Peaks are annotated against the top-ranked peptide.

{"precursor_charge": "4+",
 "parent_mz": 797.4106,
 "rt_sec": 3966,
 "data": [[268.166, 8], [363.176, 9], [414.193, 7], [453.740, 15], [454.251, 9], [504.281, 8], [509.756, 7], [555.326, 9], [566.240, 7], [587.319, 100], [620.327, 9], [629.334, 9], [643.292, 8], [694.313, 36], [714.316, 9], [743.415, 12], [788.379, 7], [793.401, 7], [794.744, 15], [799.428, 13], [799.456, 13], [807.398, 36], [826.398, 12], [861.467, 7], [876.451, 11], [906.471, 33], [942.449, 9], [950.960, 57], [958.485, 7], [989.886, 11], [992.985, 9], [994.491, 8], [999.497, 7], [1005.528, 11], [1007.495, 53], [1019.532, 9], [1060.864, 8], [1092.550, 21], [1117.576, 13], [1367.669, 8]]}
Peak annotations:
268.166	VAP internal
453.740	y8^2
509.756	b8^2
587.319	y11^2
694.313	y6
793.401	b14^2
807.398	y7
906.471	y8
942.449	b17-17^2
950.960	b17^2
1005.528	y9
1007.495	b18^2
1117.576	b9
Putative peptide: AYYHLLEQVAPKGDEEGIPAVVIDM[+15.9949]SGLR
Certainty: fairly confident, 90%
Molecular formula: C142H224N36O45S
Monoisotopic mass: 3185.6067 Da
Explained intensity: 59%
Bond coverage: 9 of 28
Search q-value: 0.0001
From protein: Lymphocyte cytosolic protein 1 (LCP1, A0A3Q1LSN0)
Protein positions: 307-335
Order not shown by the fragments: A1-Q8, A10-D14, E15-G17, P19-A20, D24-R29

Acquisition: The sample originates from Bos taurus. Recorded for this sample: material: feces; setting: rewilded free-ranging herd, forest and coastal foraging; extract: microbial cell protein, in-gel tryptic digest. The peptides result from digestion with trypsin. What were the spectra measured on? timsTOF Pro.